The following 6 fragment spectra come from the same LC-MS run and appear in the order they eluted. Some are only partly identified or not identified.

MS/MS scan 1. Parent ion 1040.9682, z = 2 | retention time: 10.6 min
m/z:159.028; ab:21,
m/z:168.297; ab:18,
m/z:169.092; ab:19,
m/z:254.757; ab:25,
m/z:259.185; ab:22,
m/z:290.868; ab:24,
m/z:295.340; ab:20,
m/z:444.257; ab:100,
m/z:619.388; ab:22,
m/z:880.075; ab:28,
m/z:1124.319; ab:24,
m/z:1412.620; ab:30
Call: ASASSQHADGQPGQEADPTAR
Estimated probability: 0.60
Fragment annotation:
444.257,y4
1412.620,y14

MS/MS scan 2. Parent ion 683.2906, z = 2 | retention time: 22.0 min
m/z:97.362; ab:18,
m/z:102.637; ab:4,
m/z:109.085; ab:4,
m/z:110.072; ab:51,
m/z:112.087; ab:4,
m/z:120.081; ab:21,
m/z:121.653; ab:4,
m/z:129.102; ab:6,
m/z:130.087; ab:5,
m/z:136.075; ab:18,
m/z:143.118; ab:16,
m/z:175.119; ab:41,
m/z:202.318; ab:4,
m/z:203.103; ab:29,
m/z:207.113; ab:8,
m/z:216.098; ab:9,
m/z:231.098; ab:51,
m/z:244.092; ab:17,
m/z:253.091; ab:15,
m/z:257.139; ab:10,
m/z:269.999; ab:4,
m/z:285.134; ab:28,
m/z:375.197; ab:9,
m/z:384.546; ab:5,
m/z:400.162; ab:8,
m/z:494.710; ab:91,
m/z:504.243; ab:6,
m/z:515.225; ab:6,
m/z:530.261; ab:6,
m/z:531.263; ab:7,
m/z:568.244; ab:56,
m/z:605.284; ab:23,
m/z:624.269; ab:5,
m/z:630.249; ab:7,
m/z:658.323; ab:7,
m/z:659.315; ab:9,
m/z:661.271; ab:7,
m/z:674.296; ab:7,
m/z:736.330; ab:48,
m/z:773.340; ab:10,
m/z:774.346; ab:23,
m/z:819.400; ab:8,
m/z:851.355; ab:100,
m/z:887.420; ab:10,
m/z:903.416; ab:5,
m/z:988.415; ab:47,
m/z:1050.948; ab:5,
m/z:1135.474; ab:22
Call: TEFHDMTEAER
Estimated probability: 0.99
Formula: C56H84N16O22S
Error: -0.0 ppm
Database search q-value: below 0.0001
Fragment annotation:
175.119,y1
375.197,y3
504.243,y4
605.284,y5
736.330,y6
851.355,y7
988.415,y8
494.710,y8++
1135.474,y9
568.244,y9++
231.098,b2
515.225,b4
630.249,b5
203.103,a2
253.091,int HD
257.139,int FH-CO
285.134,int FH
400.162,int FHD
110.072,H immonium
112.087,R-NH3 immonium
120.081,F immonium

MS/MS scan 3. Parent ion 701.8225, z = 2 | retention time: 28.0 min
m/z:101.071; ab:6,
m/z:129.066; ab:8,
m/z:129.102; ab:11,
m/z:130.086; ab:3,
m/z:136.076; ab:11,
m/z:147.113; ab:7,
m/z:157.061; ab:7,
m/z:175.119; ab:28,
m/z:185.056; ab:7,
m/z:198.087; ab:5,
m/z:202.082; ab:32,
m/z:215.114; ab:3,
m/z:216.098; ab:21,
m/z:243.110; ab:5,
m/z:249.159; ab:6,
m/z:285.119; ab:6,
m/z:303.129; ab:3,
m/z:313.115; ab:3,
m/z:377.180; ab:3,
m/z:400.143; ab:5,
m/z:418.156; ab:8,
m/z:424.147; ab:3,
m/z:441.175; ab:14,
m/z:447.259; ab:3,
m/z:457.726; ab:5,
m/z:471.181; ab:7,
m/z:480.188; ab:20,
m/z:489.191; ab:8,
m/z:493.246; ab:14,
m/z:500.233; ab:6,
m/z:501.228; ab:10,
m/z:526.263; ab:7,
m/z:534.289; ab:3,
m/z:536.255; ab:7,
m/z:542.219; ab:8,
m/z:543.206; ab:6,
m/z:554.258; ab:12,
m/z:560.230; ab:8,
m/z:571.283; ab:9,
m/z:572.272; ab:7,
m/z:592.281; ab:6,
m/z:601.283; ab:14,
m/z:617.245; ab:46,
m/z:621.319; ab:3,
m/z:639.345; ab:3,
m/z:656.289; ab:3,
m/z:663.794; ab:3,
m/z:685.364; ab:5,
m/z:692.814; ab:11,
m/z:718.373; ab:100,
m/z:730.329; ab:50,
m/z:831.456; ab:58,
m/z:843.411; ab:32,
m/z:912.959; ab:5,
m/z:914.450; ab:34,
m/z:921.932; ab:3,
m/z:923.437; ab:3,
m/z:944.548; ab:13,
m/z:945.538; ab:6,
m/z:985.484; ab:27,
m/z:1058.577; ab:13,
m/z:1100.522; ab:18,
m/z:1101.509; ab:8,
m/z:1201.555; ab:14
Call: SNTDAALLHCSDR
Estimated probability: 0.90
Fragment annotation:
175.119,y1
377.180,y3
480.188,y4
617.245,y5
730.329,y6
843.411,y7
914.450,y8
457.726,y8++
985.484,y9
493.246,y9++
1100.522,y10
1201.555,y11
601.283,y11++
202.082,b2
303.129,b3
418.156,b4
489.191,b5
560.230,b6
592.281,y11-H2O++
185.056,b2-NH3
285.119,b3-H2O
400.143,b4-H2O
471.181,b5-H2O
542.219,b6-H2O
543.206,b6-NH3
656.289,b7-NH3
692.814,precursor-H2O++
198.087,int NT-H2O
216.098,int NT

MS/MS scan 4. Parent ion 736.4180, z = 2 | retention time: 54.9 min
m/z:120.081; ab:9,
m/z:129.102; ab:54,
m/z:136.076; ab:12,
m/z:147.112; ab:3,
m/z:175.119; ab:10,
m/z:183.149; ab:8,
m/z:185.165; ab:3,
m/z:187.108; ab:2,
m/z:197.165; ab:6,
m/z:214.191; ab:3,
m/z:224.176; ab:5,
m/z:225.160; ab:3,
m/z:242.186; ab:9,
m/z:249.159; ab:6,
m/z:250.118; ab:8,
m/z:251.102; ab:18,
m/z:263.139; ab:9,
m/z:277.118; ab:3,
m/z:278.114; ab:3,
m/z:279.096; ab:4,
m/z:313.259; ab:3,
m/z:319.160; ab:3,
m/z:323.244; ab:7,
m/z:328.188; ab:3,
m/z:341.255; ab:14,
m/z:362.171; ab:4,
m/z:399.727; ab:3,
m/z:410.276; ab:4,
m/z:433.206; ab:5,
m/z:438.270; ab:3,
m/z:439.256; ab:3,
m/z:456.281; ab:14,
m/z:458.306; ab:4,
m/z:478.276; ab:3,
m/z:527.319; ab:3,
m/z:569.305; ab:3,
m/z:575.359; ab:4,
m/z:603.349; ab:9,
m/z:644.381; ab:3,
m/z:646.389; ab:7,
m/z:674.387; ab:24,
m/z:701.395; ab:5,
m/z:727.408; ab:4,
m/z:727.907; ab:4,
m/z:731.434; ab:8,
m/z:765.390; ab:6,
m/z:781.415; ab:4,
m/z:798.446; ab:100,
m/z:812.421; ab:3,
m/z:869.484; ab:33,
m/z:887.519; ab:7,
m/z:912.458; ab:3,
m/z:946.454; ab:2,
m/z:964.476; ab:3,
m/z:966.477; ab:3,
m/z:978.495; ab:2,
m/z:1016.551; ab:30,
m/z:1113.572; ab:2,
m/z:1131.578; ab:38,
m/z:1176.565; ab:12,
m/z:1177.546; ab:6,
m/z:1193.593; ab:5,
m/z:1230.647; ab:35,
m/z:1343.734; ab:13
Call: KLVDFAPGGEVIAR
Estimated probability: 0.99
Formula: C67H110N18O19
Error: +1.3 ppm
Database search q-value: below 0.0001
Fragment annotation:
175.119,y1
458.306,y4
701.395,y7
798.446,y8
399.727,y8++
869.484,y9
1016.551,y10
1131.578,y11
1230.647,y12
1343.734,y13
242.186,b2
341.255,b3
456.281,b4
603.349,b5
674.387,b6
781.415,y8-NH3
224.176,b2-H2O
225.160,b2-NH3
323.244,b3-H2O
438.270,b4-H2O
439.256,b4-NH3
214.191,a2
313.259,a3
575.359,a5
646.389,a6
727.408,precursor-H2O++
727.907,precursor-NH3++
328.188,int LVD
362.171,int VDF
433.206,int VDFA
120.081,F immonium

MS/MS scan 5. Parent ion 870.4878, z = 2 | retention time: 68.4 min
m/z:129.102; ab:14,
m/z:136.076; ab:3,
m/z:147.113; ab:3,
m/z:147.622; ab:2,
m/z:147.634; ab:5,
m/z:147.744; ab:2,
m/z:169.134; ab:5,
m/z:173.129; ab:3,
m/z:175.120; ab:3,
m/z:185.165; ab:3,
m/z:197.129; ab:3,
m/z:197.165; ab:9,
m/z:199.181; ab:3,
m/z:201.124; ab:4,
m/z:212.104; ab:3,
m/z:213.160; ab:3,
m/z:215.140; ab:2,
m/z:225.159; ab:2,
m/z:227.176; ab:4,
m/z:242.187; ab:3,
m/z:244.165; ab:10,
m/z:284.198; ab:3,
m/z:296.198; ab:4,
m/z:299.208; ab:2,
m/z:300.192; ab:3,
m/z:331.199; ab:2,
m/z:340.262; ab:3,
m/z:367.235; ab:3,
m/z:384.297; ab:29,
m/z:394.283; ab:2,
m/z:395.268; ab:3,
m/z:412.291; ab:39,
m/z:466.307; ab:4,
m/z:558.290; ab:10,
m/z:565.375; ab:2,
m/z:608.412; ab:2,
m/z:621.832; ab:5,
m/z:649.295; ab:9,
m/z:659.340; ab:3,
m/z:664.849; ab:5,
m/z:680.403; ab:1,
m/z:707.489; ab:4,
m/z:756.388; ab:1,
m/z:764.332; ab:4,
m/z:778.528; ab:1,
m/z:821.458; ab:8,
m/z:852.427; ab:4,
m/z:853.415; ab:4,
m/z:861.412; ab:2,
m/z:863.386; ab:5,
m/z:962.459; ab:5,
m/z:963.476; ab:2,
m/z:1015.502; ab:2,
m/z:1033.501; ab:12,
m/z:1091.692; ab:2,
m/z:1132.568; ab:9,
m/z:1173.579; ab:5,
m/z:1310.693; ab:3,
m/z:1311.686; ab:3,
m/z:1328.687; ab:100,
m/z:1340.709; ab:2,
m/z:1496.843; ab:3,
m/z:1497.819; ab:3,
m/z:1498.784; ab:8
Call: KLGIPVVAVVDTNCSPK
Estimated probability: 0.90
Fragment annotation:
147.113,y1
244.165,y2
331.199,y3
649.295,y6
764.332,y7
863.386,y8
962.459,y9
1033.501,y10
1132.568,y11
1328.687,y13
664.849,y13++
1498.784,y15
242.187,b2
299.208,b3
412.291,b4
608.412,b6
707.489,b7
778.528,b8
1091.692,b11
1496.843,b15
129.102,y1-H2O
1015.502,y10-H2O
1310.693,y13-H2O
1311.686,y13-NH3
225.159,b2-NH3
394.283,b4-H2O
395.268,b4-NH3
384.297,a4
169.134,int PV-CO
197.129,int PV
284.198,int LGI
296.198,int PVV
367.235,int GIPV
466.307,int PVVAV
565.375,int PVVAVV

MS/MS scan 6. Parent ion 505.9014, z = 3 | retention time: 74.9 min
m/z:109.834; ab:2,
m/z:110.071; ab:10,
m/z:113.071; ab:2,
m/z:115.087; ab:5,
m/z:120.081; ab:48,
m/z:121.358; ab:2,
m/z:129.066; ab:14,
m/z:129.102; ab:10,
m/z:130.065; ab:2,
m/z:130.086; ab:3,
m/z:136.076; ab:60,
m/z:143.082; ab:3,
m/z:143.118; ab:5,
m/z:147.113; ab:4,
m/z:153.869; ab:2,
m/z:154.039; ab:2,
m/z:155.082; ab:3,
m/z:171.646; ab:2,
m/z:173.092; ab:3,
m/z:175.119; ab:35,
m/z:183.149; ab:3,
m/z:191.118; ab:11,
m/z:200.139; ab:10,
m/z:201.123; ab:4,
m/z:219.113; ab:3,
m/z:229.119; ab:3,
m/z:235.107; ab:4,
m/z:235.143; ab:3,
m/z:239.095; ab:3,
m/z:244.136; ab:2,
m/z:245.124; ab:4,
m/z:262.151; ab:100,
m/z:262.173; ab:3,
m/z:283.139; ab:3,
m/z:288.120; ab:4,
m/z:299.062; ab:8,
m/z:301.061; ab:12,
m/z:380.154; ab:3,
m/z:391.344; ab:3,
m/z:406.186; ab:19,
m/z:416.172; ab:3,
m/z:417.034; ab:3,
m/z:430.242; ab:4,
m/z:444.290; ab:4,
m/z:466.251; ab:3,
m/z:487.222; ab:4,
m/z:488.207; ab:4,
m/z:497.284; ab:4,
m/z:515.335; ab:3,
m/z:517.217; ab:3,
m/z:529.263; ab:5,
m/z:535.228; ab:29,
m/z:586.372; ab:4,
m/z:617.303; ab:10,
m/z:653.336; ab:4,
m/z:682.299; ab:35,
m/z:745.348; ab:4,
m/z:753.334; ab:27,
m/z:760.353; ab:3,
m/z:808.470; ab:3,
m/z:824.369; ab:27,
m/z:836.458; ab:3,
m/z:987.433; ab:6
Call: GAATDIYAAFEQCR
Estimated probability: 0.90
Fragment annotation:
175.119,y1
406.186,y3
535.228,y4
682.299,y5
753.334,y6
824.369,y7
987.433,y8
129.066,b2
529.263,b6
517.217,y4-H2O
283.139,b4-H2O
745.348,b8-H2O
115.087,int AA-CO
143.082,int AA
155.082,int AT-H2O
173.092,int AT
191.118,int AF-CO
201.123,int DI-CO
219.113,int AF
229.119,int DI
235.107,int YA
288.120,int ATD
120.081,F immonium
136.076,Y immonium

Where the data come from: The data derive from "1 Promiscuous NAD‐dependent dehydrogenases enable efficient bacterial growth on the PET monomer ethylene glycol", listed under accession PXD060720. Species of origin: Paracoccus denitrificans SD1. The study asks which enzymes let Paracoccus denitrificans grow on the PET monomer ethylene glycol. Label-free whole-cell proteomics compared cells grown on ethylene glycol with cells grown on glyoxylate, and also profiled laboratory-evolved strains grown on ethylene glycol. Sample details: material: cells. Enzymatic digestion was performed using trypsin. Which instrument and fragmentation? Orbitrap Exploris 480 and HCD.